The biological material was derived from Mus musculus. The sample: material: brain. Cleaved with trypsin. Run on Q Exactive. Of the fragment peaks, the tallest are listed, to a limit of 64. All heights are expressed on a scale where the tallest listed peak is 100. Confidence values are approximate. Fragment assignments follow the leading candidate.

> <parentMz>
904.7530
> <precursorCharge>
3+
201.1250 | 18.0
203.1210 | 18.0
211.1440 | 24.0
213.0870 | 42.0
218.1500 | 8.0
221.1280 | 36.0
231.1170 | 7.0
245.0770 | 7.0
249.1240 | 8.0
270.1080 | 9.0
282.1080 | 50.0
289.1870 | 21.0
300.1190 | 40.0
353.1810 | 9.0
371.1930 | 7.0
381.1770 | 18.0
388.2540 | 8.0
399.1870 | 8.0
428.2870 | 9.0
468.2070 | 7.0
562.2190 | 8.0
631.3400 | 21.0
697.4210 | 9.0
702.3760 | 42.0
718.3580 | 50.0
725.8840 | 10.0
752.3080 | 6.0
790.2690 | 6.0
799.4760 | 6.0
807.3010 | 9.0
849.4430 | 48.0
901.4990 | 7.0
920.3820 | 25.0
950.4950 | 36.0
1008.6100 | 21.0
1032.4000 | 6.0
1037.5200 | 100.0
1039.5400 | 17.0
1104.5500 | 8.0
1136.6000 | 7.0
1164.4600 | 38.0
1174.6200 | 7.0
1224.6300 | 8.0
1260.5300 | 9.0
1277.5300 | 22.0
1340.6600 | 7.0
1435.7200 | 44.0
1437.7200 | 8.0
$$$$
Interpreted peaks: 218.15: y2 +AK, 289.19: y3 +A, 388.25: y4 +V, 631.34: y6 +NE, 702.38: y7 +A, 849.44: y8 +F, 950.50: y9 +T, 1037.52: y10 +S, 1136.60: y11 +V, 1435.72: y14 +PDS, 718.36: y14^2, 231.12: b2 +VM, 562.22: b5 +DES, 807.30: b7 +MN, 920.38: b8 +L, 1164.46: b10 +ED, 1277.53: b11 +I, 201.13: y2-NH3, 790.27: b7-NH3, 1032.40: b9-NH3, 1260.53: b11-NH3, 203.12: a2, 211.14: internal IP, 213.09: internal PD, 221.13: internal TF-CO, 245.08: internal DE, 249.12: internal TF, 282.11: internal PDS-H2O, 300.12: internal PDS, 371.19: internal EVAA, 399.19: internal PDSV
Proposed peptides:
  VMDESMNLEDIPDSVSTFANEVAAK - 99%
Mods: none
Calculated monoisotopic mass: 2711.2306 Da
Mass error: +2.4 ppm
Intensity explained: 82%
Cleavages seen: 15 of 24
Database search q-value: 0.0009
Protein: A-kinase anchor protein SPHKAP (Sphkap, Q6NSW3)
Position in protein: 1006-1030
Protein's organism: Mus musculus
Observed mass: 2711.237 Da